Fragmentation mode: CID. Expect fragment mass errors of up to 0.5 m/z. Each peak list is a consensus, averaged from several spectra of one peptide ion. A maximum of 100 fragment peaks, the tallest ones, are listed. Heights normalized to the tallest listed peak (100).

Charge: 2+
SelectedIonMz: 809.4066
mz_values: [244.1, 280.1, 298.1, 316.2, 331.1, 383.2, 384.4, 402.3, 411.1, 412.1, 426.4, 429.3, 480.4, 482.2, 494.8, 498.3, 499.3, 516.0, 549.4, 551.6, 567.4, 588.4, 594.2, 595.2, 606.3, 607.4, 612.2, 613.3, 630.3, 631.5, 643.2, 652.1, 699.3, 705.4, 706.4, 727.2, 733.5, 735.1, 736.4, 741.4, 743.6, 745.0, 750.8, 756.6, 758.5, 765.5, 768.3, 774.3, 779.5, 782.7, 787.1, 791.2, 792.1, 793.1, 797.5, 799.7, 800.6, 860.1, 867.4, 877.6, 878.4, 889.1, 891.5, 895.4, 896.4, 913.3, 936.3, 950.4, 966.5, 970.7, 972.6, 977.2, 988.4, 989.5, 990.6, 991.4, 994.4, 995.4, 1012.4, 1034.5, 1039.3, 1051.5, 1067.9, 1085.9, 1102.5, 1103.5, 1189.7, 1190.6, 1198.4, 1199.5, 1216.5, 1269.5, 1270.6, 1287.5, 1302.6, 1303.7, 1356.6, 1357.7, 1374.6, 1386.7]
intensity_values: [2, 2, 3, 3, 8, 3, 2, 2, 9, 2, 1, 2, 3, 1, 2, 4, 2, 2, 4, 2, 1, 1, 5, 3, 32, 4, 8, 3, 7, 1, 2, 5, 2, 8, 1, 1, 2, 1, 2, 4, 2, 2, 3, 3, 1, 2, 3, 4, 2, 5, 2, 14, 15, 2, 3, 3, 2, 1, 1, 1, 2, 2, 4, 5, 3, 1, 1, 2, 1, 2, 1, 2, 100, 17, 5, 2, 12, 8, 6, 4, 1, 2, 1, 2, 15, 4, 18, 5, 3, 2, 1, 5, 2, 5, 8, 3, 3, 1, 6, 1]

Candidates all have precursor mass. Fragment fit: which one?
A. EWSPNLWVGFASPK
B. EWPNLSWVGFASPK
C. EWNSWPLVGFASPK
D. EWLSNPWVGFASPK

D
The b and y ions that match come to 17 for A, 17 for B, 18 for C and 26 for D.

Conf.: confident, 99%
Explained peaks: [(244.1, "y2"), (298.1, "b2-H2O"), (316.2, "b2"), (331.1, "y3"), (402.3, "y4"), (411.1, "b3-H2O"), (412.1, "b3-H2O M+1"), (429.3, "b3"), (498.3, "b4-H2O"), (606.3, "y6"), (607.4, "y6 M+1"), (612.2, "b5-H2O"), (630.3, "b5"), (705.4, "y7"), (706.4, "y7 M+1"), (891.5, "y8"), (895.4, "b7-H2O"), (988.4, "y9"), (989.5, "y9 M+1"), (994.4, "b8-H2O"), (1012.4, "b8"), (1102.5, "y10"), (1103.5, "y10 M+1"), (1189.7, "y11"), (1190.6, "y11 M+1"), (1269.5, "b11-H2O"), (1287.5, "b11"), (1302.6, "y12"), (1303.7, "y12 M+1"), (1356.6, "b12-H2O"), (1357.7, "b12-H2O M+1"), (1374.6, "b12")]